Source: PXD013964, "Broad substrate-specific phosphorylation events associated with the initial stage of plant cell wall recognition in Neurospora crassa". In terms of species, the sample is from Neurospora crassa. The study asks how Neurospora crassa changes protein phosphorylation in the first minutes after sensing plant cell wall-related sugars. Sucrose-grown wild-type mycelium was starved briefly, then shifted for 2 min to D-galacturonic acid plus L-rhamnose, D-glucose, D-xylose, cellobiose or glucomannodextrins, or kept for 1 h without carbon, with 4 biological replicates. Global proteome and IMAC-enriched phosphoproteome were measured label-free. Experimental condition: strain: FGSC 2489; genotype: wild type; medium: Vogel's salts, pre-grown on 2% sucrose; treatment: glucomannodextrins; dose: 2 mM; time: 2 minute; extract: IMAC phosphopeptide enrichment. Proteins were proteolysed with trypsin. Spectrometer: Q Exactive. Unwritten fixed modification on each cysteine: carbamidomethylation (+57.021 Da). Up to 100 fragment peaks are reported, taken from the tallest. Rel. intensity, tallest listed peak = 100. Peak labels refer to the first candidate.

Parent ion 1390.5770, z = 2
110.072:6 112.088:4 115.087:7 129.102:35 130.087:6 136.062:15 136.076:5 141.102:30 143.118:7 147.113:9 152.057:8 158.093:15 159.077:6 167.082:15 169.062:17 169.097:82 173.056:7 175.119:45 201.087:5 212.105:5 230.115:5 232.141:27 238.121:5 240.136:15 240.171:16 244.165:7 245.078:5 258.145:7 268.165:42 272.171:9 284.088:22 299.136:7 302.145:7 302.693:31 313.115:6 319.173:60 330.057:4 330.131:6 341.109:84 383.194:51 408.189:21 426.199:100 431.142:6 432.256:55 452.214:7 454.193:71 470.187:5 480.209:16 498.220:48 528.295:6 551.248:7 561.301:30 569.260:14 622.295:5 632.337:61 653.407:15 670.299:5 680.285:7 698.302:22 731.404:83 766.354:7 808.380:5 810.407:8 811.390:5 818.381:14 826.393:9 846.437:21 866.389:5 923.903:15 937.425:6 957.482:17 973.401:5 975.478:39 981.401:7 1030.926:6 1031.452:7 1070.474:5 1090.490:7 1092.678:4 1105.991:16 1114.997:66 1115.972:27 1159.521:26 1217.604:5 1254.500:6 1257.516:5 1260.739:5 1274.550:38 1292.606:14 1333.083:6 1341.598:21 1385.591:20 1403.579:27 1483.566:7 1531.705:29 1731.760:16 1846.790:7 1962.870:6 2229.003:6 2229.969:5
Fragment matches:
- imm R-NH3, 112.088
- PA-CO internal, 141.102
- y1-NH3, 158.093
- b2, 169.062
- PA internal, 169.097
- GD internal, 173.056
- y1, 175.119
- AE internal, 201.087
- y2, 232.141
- EK-H2O internal, 240.136
- ED internal, 245.078
- EK internal, 258.145
- GIP internal, 268.165
- b3, 284.088
- y3-NH3, 302.145
- a4, 313.115
- y3, 319.173
- VDD internal, 330.131
- b4, 341.109
- DGIP internal, 383.194
- a5, 426.199
- DDAE internal, 431.142
- y4, 432.256
- b5, 454.193
- PAVDD internal, 498.220
- b6, 551.248
- y5, 561.301
- PAVDDA internal, 569.260
- y6, 632.337
- y7, 731.404
- y14-H3PO4(2+), 766.354
- b9-H2O, 818.381
- y8, 846.437
- y16-H3PO4(2+), 866.389
- y17-H3PO4(2+), 923.903
- y9, 975.478
- y18-H3PO4(2+), 981.401
- y10, 1090.490
- y21-H3PO4(2+), 1114.997
- y11-H3PO4, 1159.521
- y11, 1257.516
- y12-H3PO4, 1274.550
- parent-H3PO4(2+), 1341.598
- y13-H3PO4, 1403.579
- y13-H2O, 1483.566
- y14-H3PO4, 1531.705
- y16-H3PO4, 1731.760
- y17-H3PO4, 1846.790
- y21-H3PO4, 2229.003
Candidates:
#1 [Gln->pyro-Glu]-QGDGIPAVDDAEKEDS[Phospho]DEDVAELSGR	secure
Matched intensity: 73%
Cleavages seen: 16 of 25
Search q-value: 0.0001
Source protein: EamA domain-containing protein (NCU16770, V5IPY1)
Residues: 272-297
Species: Neurospora crassa
Neutral mass: 2779.139 Da
Residues the ladder does not order: Q1-G2, A7-D15